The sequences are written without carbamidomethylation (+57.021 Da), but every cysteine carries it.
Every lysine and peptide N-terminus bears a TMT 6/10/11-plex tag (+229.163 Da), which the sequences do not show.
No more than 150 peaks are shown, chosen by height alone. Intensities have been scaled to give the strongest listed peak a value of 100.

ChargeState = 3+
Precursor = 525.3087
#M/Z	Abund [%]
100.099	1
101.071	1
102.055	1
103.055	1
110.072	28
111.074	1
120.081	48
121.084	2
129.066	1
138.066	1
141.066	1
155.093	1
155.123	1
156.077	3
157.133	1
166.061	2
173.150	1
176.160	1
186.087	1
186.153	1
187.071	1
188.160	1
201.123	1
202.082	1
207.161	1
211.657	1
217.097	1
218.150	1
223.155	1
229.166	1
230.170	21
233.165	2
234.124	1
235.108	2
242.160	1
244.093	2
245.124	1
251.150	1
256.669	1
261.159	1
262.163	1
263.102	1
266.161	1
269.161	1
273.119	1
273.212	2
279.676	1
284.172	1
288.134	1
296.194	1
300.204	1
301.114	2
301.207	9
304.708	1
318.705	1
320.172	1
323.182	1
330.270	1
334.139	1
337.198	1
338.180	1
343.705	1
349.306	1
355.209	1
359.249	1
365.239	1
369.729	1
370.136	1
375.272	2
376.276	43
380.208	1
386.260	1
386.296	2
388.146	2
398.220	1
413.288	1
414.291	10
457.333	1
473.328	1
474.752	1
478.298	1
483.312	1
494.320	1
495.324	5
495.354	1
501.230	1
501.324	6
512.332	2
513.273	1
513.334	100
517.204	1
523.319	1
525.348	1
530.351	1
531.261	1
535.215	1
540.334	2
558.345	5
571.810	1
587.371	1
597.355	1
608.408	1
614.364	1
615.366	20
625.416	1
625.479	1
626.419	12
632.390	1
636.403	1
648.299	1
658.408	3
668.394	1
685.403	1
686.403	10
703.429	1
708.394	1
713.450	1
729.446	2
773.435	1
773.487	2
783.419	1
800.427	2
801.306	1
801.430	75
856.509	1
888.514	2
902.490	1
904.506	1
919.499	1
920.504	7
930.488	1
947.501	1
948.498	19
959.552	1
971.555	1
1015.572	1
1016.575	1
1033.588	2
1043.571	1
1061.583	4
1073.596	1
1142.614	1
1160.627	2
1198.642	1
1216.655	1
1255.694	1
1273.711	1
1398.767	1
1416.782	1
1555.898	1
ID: AISGGADFIHK - near certain
Molecular formula: C66[13C]8H118N16[15N]2O19
Error: +0.8 ppm
Share of listed intensity explained: 90%
Neutral mass: 1572.904 Da
Peak identities:
| m/z | ion |
|---|---|
| 101.071 | int(GA-CO) |
| 110.072 | imm(H) |
| 111.074 | imm(H) iso1 |
| 120.081 | imm(F) |
| 121.084 | imm(F) iso1 |
| 129.066 | int(GA) |
| 186.087 | int(GGA) |
| 187.071 | int(AD) |
| 201.123 | int(IS) |
| 202.082 | int(SGG) |
| 223.155 | int(IH-CO) |
| 230.170 | cleaved tag |
| 233.165 | int(FI-CO) |
| 235.108 | int(DF-CO) |
| 244.093 | int(GAD) |
| 251.150 | int(IH) |
| 261.159 | int(FI) |
| 263.102 | int(DF) |
| 273.119 | int(SGGA) |
| 273.212 | a1 |
| 301.114 | int(GGAD) |
| 301.207 | b1 |
| 334.139 | int(ADF) |
| 359.249 | y1-NH3 |
| 376.276 | y1 |
| 386.296 | a2 |
| 398.220 | int(FIH) |
| 414.291 | b2 |
| 473.328 | a3 |
| 483.312 | b3-H2O |
| 495.324 | y2-H2O |
| 501.324 | b3 |
| 513.334 | y2 |
| 530.351 | a4 |
| 540.334 | b4-H2O |
| 558.345 | b4 |
| 571.810 | y9-H2O(2+) |
| 587.371 | a5 |
| 597.355 | b5-H2O |
| 608.408 | y3-H2O |
| 615.366 | b5 |
| 626.419 | y3 |
| 658.408 | a6 |
| 668.394 | b6-H2O |
| 686.403 | b6 |
| 773.435 | a7 |
| 773.487 | y4 |
| 783.419 | b7-H2O |
| 801.430 | b7 |
| 888.514 | y5 |
| 920.504 | a8 |
| 930.488 | b8-H2O |
| 948.498 | b8 |
| 959.552 | y6 |
| 1016.575 | y7 |
| 1033.588 | a9 |
| 1043.571 | b9-H2O |
| 1061.583 | b9 |
| 1073.596 | y8 |
| 1142.614 | y9-H2O |
| 1160.627 | y9 |
| 1198.642 | b10 |
| 1255.694 | y10-H2O |
| 1273.711 | y10 |

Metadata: Source species: Staphylococcus aureus. Cells or lysate treated with ticagrelor doses, heated across a temperature range; soluble protein collected, processed by modified SP3, trypsin-digested, TMT-labelled, analysed by shotgun LC-MS/MS on a Q Exactive Orbitrap. Recorded for this sample: tmt mix: ticagrelor doses and temperatures (2D thermal proteome profiling). The proteins had been digested by trypsin. The data come from Q Exactive.